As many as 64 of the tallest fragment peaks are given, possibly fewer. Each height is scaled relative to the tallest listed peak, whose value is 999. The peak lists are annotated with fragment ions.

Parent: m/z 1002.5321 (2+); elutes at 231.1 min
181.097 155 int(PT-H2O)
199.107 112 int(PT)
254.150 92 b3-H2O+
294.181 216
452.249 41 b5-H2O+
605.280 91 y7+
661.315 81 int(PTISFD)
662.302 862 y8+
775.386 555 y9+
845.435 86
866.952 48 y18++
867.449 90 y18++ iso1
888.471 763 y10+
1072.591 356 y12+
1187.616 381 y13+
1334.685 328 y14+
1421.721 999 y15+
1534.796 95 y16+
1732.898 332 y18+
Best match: ASIPTISFDAIIIGGGGAGMR, probability 99%
Modifications: none
Molecular formula: C88H146N24O27S
Theoretical neutral mass: 2003.0510 Da
Taxon: Pseudomonas putida
Observed mass: 2003.050 Da

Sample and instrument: Sample species: Pseudomonas putida KT2440. Sample conditions: strain: PaW85 (KT2440 isogenic); material: whole cells; genotype: wild type; medium: M9 glucose + casamino acids; time: mid-log phase. Enzymatic digestion was performed using trypsin. The peptides were measured on LTQ Orbitrap XL.